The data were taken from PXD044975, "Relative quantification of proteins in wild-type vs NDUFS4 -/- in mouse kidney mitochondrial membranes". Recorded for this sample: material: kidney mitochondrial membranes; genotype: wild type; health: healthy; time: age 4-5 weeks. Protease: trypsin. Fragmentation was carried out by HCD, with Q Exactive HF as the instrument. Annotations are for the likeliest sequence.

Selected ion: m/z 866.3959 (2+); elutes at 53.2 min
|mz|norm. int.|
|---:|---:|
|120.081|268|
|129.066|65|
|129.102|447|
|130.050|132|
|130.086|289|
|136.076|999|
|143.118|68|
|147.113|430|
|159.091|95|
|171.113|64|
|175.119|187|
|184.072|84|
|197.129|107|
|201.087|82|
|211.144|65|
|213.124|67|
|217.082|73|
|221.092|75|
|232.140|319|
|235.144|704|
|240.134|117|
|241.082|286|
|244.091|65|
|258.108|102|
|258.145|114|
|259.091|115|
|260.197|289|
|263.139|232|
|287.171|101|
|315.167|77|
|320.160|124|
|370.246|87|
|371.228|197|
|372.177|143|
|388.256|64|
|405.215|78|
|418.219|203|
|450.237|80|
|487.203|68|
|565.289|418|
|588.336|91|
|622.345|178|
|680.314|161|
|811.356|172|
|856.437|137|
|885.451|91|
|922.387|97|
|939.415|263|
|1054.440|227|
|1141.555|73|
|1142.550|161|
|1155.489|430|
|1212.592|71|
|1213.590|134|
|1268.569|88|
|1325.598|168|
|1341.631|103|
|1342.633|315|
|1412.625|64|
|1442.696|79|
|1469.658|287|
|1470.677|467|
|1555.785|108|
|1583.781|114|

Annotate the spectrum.
y1 (175.119), y2 (232.140), y3 (418.219), y4 (565.289), y5 (680.314), y6 (811.356), y7 (939.415), y8 (1054.440), y9 (1155.489), y10 (1268.569), y11 (1325.598), y12 (1412.625), y13 (1469.658), b2 (263.139), b3 (320.160), y7-NH3 (922.387), a2 (235.144), internal GL-CO (143.118), internal GL (171.113), internal TD (217.082), internal YG (221.092), internal SGL-H2O (240.134), internal DQ (244.091), internal SGL (258.145), internal GSGL (315.167), imm F (120.081), imm Y (136.076), imm W (159.091)

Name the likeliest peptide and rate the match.
VYGSGLTDQMDFWGR
Confidence: very strong, 99%
Also possible: none close